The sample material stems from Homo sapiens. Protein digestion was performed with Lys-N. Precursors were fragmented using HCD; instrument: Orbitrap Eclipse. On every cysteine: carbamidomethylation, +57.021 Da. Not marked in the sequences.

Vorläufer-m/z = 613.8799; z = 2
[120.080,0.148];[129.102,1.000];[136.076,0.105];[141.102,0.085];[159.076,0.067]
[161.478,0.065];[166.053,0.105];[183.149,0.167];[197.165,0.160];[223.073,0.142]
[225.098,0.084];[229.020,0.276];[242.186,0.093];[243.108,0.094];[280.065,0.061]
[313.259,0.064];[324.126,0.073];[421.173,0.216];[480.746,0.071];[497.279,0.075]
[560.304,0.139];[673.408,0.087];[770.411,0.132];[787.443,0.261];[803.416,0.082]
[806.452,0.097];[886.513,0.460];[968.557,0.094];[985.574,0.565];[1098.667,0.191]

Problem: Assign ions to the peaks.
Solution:
ion	m/z
y(6)	673.408
y(7)	787.443
y(8)	886.513
y(9)	985.574
y(10)	1098.667
b(2)	242.186
y(7)-NH3	770.411
y(9)-NH3	968.557
a(3)	313.259

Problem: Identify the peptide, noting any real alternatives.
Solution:
  KIVVNLTGRLN (0.99)

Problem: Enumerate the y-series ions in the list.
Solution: y6, y7, y8, y9 and y10.

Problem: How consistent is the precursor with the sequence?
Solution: The calculated m/z equals 613.8826; accordingly, the error equals -4.4 ppm.

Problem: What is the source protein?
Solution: Small ribosomal subunit protein uS8 (RPS15A, P62244), residues 60 to 70.

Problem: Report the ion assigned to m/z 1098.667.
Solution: m/z 1098.667 = y(10); the last 10 residues (IVVNLTGRLN), charge 1+.